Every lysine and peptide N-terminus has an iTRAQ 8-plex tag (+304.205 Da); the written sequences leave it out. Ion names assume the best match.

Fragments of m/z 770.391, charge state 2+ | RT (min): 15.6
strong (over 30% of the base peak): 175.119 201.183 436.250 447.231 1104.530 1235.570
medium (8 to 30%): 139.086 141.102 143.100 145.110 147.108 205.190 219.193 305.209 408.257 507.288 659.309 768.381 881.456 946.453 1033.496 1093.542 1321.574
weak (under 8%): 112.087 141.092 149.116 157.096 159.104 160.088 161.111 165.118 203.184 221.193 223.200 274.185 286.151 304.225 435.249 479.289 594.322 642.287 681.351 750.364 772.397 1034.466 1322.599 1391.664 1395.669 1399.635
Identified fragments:
447.231,y4
436.250,b1
1104.530,y11
175.119,y1
659.309,y6
1033.496,y10
507.288,b2
305.209,tag ion
408.257,a1
1093.542,b8
768.381,b5
946.453,y9
881.456,b6
642.287,y6-NH3
594.322,b3
772.397,y7
286.151,y2-NH3
112.087,Imm-R-NH3
750.364,b5-H2O
681.351,b4
479.289,a2
Sequence: MASSSLPDGSQR - 0.99
Calculated mass: 1538.7666 Da
Protein match: Neuronal intermediate filament family member 2 (A0A3Q1G6P4)
Location: 47-58
Precursor neutral mass: 1538.767 Da
Residues whose order the peaks leave open: P7-D8, G9-Q11

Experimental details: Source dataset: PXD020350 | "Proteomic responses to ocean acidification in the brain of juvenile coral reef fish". Species: Acanthochromis polyacanthus. The sample: material: whole brain; time: juvenile, 5 weeks old; extract: protein, tryptic peptides, SCX fractionated; mixed channels: control and elevated CO2 (short-term, long-term, inter-generational) for sensitive and tolerant parental phenotypes. The digest was prepared with trypsin. These spectra were measured on Q Exactive HF.